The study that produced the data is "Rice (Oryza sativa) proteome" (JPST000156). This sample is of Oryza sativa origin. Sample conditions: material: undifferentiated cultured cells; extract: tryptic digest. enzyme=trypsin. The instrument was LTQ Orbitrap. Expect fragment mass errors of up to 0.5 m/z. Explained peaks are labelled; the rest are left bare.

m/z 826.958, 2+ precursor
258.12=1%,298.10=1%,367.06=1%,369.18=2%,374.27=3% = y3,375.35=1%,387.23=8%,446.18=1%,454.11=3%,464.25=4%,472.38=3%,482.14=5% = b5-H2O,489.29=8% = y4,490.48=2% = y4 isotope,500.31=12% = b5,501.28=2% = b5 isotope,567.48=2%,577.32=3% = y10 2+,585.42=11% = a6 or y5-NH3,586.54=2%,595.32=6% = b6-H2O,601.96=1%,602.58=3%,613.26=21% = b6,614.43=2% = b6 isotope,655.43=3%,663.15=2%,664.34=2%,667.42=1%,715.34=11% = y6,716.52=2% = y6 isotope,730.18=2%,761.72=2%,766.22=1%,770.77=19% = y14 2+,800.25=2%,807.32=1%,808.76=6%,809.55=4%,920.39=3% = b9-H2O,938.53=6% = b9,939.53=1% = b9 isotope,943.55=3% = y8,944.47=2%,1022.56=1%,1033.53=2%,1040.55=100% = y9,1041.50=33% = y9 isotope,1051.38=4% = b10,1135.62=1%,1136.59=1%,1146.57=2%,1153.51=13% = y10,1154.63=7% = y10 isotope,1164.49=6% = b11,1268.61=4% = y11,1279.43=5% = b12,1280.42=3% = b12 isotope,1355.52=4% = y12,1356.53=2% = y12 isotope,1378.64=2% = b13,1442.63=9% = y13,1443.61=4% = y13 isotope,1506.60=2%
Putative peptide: LPSSDIPDILIDVQK
ID confidence: near certain, 99%
Chemical formula: C74H125N17O25; Calculated mass: 1651.9033 Da; Intensity explained: 81%; Neutral mass: 1651.901 Da; Stretches of unproven order: D8-I9, Q14-K15